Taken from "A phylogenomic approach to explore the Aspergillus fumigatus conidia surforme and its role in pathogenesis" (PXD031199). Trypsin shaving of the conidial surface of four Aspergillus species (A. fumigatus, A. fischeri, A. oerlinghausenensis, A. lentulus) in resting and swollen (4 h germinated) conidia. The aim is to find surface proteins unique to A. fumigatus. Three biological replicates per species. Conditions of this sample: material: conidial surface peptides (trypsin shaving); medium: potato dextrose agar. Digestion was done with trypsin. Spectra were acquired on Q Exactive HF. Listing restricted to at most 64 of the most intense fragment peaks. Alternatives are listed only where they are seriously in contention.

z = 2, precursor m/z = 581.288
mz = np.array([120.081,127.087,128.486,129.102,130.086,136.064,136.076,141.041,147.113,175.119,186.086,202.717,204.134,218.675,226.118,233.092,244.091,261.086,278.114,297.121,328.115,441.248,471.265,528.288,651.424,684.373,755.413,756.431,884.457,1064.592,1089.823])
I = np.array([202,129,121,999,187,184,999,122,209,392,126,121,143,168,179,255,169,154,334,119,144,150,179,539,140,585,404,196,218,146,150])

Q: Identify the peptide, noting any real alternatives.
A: YNEAGVGPQAR (prob. 0.99)

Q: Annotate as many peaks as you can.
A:
136.076  Y immonium
684.373  y7
528.288  y5
755.413  y8
175.119  y1
278.114  b2
884.457  y9
226.118  internal-PQ
471.265  y4
244.091  internal-NE
261.086  b2-NH3

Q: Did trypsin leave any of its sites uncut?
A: No site was missed.

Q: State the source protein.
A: Uncharacterized protein (ALT_2405, A0AAN4PE96, Aspergillus lentulus), residues 114 to 124; it is shared, with other genes numbering 1.